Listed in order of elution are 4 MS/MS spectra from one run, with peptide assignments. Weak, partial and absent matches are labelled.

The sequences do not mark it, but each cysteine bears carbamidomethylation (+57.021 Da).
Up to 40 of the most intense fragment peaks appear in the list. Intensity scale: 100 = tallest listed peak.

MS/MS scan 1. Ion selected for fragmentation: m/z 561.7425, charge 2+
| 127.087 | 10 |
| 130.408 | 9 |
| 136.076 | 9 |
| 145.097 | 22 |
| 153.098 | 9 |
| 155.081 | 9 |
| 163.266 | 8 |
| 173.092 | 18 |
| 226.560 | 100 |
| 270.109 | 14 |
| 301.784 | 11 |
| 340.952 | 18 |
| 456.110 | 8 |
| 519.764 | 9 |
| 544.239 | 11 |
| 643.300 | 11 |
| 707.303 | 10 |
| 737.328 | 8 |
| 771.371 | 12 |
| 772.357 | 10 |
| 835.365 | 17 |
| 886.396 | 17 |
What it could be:
1. ATDGAYSM(ox)YK | fairly confident
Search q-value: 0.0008
Explained peaks: 136.076: Y immonium; 145.097: a2+; 155.081: b2-H2O+; 173.092: b2+; 270.109: b3-H2O+; 544.239: y4+; 707.303: y5+; 771.371: y7-CH4SO+; 835.365: y7+; 886.396: y8-CH4SO+

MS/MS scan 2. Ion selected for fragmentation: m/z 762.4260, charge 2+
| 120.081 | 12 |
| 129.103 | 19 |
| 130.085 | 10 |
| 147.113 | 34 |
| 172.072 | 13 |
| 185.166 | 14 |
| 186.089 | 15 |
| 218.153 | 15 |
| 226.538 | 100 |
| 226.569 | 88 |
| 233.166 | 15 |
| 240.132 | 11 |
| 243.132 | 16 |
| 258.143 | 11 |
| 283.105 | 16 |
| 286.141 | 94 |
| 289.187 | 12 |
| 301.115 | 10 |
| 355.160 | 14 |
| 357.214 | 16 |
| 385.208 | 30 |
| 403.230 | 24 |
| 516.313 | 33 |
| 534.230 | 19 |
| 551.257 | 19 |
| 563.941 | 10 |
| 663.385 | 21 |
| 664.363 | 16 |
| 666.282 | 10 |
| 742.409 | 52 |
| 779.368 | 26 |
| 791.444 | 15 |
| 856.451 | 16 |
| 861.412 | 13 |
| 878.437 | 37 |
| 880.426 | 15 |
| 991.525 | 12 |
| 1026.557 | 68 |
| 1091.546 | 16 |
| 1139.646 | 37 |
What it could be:
1. ADVVIGLNPQ(deam)QLQK | leaning
2. ADVVIGLNPQQLQ(deam)K | doubtful
The fragments leave the site open.
Explained peaks, taking the likeliest candidate: 129.103: y1-H2O+; 130.085: y1-NH3+; 147.113: y1+; 258.143: a3+; 286.141: b3+; 355.160: internal PQ(deam)Q; 357.214: a4+; 385.208: b4+; 516.313: y4+; 742.409: y6+; 856.451: y7+; 1026.557: y9+; 1139.646: y10+

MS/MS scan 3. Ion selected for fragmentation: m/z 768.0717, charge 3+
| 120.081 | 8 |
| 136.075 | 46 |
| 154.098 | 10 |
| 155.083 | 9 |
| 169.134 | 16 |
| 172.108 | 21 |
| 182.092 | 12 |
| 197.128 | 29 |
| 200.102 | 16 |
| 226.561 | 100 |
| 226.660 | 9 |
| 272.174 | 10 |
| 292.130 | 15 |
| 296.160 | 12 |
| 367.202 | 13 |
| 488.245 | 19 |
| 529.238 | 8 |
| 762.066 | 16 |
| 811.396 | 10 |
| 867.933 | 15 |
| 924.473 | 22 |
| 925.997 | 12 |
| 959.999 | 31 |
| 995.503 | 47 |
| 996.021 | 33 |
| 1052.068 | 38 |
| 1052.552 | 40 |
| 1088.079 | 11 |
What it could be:
1. QALAALIDRDFICNQ(deam)VLQGR | doubtful
2. QALAALIDRDFICNQVLQ(deam)GR | doubtful
3. QALAALIDRDFICN(deam)QVLQGR | doubtful
4. QAIAALIDRDFICN(deam)QVLQGR | doubtful
Explained peaks, taking the likeliest candidate: 120.081: F immonium; 172.108: a2+; 182.092: b2-H2O+; 200.102: b2+; 296.160: b3-NH3+; 367.202: b4-NH3+; 488.245: y8++; 762.066: p-H2O+++; 811.396: y13++; 867.933: y14++; 924.473: y15++; 959.999: y16++; 995.503: y17++; 1052.068: y18++

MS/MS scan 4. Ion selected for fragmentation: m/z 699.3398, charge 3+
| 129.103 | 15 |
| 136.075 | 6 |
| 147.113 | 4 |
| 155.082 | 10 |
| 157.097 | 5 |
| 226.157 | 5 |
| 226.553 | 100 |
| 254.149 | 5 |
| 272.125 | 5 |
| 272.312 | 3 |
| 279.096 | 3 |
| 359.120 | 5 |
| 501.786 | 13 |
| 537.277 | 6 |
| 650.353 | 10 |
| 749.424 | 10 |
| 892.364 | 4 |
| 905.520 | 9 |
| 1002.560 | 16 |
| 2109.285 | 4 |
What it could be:
1. GVDVDQDYMAPGVVLTSAMK | fairly confident
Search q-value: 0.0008
Explained peaks: 129.103: a2+; 136.075: Y immonium; 147.113: y1+; 155.082: internal PG; 157.097: b2+; 254.149: internal PGV; 272.125: b3+; 279.096: internal DY; 359.120: internal DQD; 501.786: y10++; 537.277: y5+; 650.353: y6+; 749.424: y7+; 892.364: b8+; 905.520: y9+; 1002.560: y10+

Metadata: The study asks which enzymes the thermophilic anaerobic bacterium Fervidobacterium sp. 21710 uses to degrade chicken feather keratin. Cells were grown with feather or glucose as sole carbon source, and both the cellular proteome and the exoproteome were analysed by label-free shotgun proteomics and compared between feather and glucose cultures. Sample details: organism: Fervidobacterium sp; strain: DSM 21710; genome: CP126500. Digestion protease: trypsin. What were the spectra measured on? Orbitrap Exploris 480.